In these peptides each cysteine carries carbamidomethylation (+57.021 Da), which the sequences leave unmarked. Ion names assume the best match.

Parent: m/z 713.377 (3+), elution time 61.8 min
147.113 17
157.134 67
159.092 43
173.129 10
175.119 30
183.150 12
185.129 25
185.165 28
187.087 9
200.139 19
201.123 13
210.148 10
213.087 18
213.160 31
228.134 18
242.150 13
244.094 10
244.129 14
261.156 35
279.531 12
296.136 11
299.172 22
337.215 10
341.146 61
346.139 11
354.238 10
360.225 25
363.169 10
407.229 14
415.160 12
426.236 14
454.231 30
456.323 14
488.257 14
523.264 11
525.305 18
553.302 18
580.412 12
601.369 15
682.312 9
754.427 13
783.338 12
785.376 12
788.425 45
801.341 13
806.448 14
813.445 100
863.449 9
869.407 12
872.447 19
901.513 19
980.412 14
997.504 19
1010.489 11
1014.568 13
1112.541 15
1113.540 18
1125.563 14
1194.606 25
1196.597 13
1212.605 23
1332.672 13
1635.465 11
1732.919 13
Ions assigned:
m/z 147.113: y_1+
m/z 157.134: a_2+
m/z 185.129: b_2+
m/z 244.129: y_2-NH3+
m/z 261.156: y_2+
m/z 296.136: int TGH
m/z 299.172: b_3+
m/z 341.146: int PDQ
m/z 360.225: y_3+
m/z 407.229: y_7++
m/z 454.231: int LPDQ
m/z 553.302: b_6-NH3+
m/z 601.369: y_5+
m/z 806.448: b_8+
m/z 813.445: y_7+
m/z 1125.563: b_11+
m/z 1194.606: b_12-H2O+
m/z 1212.605: b_12+
m/z 1332.672: y_12+
Best match: ALNLTGHVGFDSLPDQLVNK, probability 99%
Modifications: none
Share of listed intensity explained: 44%
Backbone bonds with an ion: 10 of 19
Taxon: Elysia crispata
Stretches of unproven order: A1-L2, L4-V8, G9-D11, P14-D15, Q16-L17

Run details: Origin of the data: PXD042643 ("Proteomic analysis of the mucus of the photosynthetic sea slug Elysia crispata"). The sample was sourced from Elysia crispata. Sample details: material: mucus; time: adult. Protein digestion was performed with trypsin. Instrument used: Q Exactive. Fragmentation used: HCD.